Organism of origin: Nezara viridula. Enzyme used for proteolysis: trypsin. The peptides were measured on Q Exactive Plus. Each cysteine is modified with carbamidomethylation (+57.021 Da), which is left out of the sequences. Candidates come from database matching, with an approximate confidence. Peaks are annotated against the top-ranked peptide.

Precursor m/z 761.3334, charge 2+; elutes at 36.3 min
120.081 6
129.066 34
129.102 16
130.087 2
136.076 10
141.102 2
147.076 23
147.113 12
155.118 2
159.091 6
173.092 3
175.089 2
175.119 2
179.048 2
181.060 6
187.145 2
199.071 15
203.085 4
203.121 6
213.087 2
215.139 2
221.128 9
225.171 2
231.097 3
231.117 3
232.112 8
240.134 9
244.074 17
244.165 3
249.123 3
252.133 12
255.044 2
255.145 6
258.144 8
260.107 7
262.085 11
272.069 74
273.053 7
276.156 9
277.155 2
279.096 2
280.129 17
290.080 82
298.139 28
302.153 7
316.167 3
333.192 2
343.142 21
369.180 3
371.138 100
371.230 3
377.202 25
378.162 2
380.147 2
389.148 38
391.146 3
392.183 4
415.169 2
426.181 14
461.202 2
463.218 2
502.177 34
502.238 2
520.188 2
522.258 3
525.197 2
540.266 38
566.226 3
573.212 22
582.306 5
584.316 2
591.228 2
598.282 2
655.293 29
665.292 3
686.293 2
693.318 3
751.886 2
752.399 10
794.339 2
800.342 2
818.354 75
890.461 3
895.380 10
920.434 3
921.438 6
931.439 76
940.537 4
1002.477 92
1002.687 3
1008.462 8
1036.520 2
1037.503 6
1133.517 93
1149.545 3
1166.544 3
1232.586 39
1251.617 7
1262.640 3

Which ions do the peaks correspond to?
371.138 is b3-H2O; 1133.517 is y9; 1002.477 is y8; 290.080 is b2; 931.439 is y7; 818.354 is y6; 272.069 is b2-H2O; 1232.586 is y10; 389.148 is b3; 540.266 is y4; 502.177 is b4-H2O; 655.293 is y5; 377.202 is y3; 573.212 is b5-H2O; 129.102 is y1-H2O; 147.113 is y1; 262.085 is a2; 136.076 is imm. Y; 276.156 is y2; 258.144 is y2-H2O; 232.112 is int(CV-CO); 302.153 is int(VMA); 260.107 is int(CV); 203.121 is int(VM-CO); 392.183 is int(LYD); 203.085 is int(MA); 391.146 is int(CVM); 316.167 is int(MAL); 231.097 is int(TE); 231.117 is int(VM); 522.258 is y4-H2O; 279.096 is int(YD); 380.147 is int(DYT); 520.188 is b4; 686.293 is b6-H2O; 591.228 is b5; 277.155 is int(LY); 800.342 is y6-H2O; 463.218 is int(ALYD); 175.089 is int(MA-CO); 213.087 is int(TE-H2O); 130.087 is y1-NH3

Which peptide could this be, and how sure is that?
- ECVMALYDYTEK (99%)

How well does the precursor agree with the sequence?
Expected m/z 761.3336; deviation -0.3 ppm.

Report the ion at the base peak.
At m/z 371.138 the ion is b3-H2O, which denotes the first 3 residues (ECV), charge 1+ after loss of water.

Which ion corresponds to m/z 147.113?
The annotation at m/z 147.113 is y1, which stands for the last residue (K), charge 1+.